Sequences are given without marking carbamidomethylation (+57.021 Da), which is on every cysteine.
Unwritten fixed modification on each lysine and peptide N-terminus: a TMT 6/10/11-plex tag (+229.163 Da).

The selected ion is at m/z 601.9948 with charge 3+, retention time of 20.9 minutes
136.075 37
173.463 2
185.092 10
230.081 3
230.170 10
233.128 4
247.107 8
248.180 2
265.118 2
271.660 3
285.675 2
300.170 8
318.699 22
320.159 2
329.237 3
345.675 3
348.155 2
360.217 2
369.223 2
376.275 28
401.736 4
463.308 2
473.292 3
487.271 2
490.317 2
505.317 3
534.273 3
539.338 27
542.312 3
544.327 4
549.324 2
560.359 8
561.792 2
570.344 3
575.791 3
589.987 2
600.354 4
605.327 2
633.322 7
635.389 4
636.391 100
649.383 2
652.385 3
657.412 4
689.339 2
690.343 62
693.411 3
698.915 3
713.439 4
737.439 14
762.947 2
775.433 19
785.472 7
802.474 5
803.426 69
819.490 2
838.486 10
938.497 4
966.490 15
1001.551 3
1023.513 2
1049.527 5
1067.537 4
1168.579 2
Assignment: VSGCGLYTTPYK 0.99
Elemental formula: C76[13C]8H132N16[15N]2O23S
Calculated mass: 1802.9643 Da
Mass error: -0.9 ppm
Explained intensity: 78%
Bonds covered: 10 of 11
Protein's organism: Chaetomium thermophilum
Order not shown by the fragments: S2-G3
Identified fragments: 136.075: imm. Y; 230.170: tag ion; 247.107: internal-YT-H2O; 265.118: internal-YT; 318.699: y3^2+; 329.237: b1; 360.217: y4-H2O^2+; 369.223: y4^2+; 376.275: y1; 473.292: b3; 539.338: y2; 605.327: a4; 633.322: b4; 636.391: y3; 690.343: b5; 737.439: y4; 775.433: a6; 803.426: b6; 838.486: y5; 938.497: a7; 966.490: b7; 1001.551: y6; 1049.527: b8-H2O; 1067.537: b8; 1168.579: b9

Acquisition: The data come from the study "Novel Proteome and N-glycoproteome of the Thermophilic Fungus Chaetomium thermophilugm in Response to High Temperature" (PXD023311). The sample comes from Thermochaetoides thermophila. The sample: strain: CGMCC 3.17990; material: mycelium; medium: CCM medium; time: 3 days growth; temperature: 30, 50 and 55 °C mixed in one TMT set; fraction: 3. Proteolytic enzyme: trypsin. Fragment spectra were generated by HCD and measured on Q Exactive Plus.